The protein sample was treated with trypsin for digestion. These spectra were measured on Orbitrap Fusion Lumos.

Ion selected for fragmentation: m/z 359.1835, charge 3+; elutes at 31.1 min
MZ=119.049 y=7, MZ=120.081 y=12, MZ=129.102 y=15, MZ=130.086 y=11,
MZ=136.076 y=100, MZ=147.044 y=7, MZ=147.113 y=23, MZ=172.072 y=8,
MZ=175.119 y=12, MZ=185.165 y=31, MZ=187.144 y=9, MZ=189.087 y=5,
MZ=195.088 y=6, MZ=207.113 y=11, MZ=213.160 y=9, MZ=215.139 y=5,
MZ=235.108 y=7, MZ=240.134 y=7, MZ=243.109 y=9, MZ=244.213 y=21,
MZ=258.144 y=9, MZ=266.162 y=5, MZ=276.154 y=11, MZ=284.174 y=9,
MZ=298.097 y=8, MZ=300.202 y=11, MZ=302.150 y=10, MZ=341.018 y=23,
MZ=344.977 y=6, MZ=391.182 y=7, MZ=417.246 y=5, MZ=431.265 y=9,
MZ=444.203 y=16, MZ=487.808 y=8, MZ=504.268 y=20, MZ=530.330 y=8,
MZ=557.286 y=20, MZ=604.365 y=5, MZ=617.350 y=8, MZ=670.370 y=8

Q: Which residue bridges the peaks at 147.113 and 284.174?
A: The residue mass of histidine (H) is 137.059, which matches the gap of 137.061.

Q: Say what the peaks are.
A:
* 129.102 = y1-H2O
* 130.086 = y1-NH3
* 136.076 = imm. Y
* 147.113 = y1
* 207.113 = a2
* 235.108 = b2
* 243.109 = internal-AGN
* 266.162 = y2-H2O
* 284.174 = y2
* 444.203 = y3
* 557.286 = y4
* 670.370 = y5

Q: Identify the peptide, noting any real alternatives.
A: YAGNIIC[+57.0215]HK (confident, 99%)

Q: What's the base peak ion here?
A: The identity of the m/z 136.076 peak is imm. Y: the immonium ion of tyrosine.

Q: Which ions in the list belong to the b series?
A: b2.

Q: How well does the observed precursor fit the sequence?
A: Error +0.6 ppm vs. calculated m/z 359.1833.